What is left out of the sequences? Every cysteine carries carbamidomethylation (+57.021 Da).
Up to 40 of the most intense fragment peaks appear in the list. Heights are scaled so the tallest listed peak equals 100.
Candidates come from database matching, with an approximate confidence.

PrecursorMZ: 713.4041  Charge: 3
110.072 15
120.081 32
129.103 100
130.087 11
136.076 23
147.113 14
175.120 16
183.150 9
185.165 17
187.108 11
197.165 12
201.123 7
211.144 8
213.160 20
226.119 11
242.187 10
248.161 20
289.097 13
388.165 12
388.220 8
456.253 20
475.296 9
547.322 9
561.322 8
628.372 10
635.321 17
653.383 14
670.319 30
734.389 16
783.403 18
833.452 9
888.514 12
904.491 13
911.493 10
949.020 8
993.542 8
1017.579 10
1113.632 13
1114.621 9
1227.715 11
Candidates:
- KLTAERPDPILAVVCGAVTK [99%]
Theoretical neutral mass: 2137.1929 Da
Precursor error: -1.1 ppm
Bond coverage: 9 of 19
Source protein: Acetyl-CoA carboxylase (NCU08535, Q7SBL5)
Order not fixed by the main ion series: K1-L2, T3-D8, P9-I10, C15-V18
Explained peaks: 129.103 is y_1-H2O; 130.087 is y_1-NH3; 147.113 is y_1; 201.123 is y_4-NH3++; 242.187 is b_2; 248.161 is y_2; 289.097 is int(CGA); 388.165 is int(VCGA); 456.253 is b_8++; 561.322 is b_10++; 635.321 is y_6; 653.383 is b_12++; 734.389 is y_7; 833.452 is y_8; 904.491 is y_9; 911.493 is b_8; 949.020 is y_18++; 1017.579 is y_10; 1113.632 is y_11-NH3; 1227.715 is y_12

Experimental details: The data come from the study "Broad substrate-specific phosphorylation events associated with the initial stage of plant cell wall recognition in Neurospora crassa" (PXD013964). Biological source: Neurospora crassa. The sample: strain: FGSC 2489; genotype: wild type; medium: Vogel's salts, pre-grown on 2% sucrose; treatment: cellobiose; dose: 0.5%; time: 2 minute. The peptides come from proteins digested with trypsin. For these measurements the instrument was Q Exactive.